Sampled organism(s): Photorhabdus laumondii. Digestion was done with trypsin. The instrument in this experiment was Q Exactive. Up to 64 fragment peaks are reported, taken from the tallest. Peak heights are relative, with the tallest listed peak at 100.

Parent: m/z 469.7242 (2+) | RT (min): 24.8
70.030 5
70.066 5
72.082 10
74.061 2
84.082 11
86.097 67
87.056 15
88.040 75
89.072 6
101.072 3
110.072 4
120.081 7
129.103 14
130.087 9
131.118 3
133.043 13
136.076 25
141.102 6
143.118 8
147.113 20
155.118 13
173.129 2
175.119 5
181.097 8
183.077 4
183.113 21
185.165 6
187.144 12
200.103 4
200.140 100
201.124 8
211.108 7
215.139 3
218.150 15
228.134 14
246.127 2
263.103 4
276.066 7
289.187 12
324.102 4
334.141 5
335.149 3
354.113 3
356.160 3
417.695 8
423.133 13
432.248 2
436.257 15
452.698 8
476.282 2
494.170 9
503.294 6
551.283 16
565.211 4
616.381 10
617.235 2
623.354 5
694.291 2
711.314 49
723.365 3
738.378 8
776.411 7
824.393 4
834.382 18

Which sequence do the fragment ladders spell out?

A neutral mass of 937.434 Da follows from the precursor at m/z 469.7242 with charge 2+.

y series, reading in from the C-terminus, initial value water plus a proton (19.018):
y1 147.113: +128.095 = K
y2 218.150: +71.037 = A
y3 289.187: +71.037 = A
y4 436.257: +147.070 = F
y5 551.283: +115.026 = D
y6 711.314: +160.031 = C(+57.02)
y7 824.393: +113.079 = L/I
What remains between the final y ion and the whole peptide (MH+)? 114.05 = N

The sequence assigned to this spectrum is NLC(+57.02)DFAAK, and its computed mass is 937.433 Da. Caveat: nothing in these steps tells L from I.

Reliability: near certain, 99%
Assignments: a2 at 200.140, D immonium at 88.040, L/I immonium at 86.097, y6 at 711.314, y1 at 147.113, y5 at 551.283, y2 at 218.150, a1 at 87.056, y4 at 436.257, y1-H2O at 129.103, b2 at 228.134, C(cam) immonium at 133.043, int C(+57.02)DF at 423.133, y3 at 289.187, K-NH3 immonium at 84.082, y1-NH3 at 130.087, int C(+57.02)DFA at 494.170, y2-NH3 at 201.124, F immonium at 120.081, int C(+57.02)D at 276.066, b2-NH3 at 211.108, int DFA at 334.141, y7 at 824.393, int DF at 263.103, y6²⁺ at 356.160, y6-NH3 at 694.291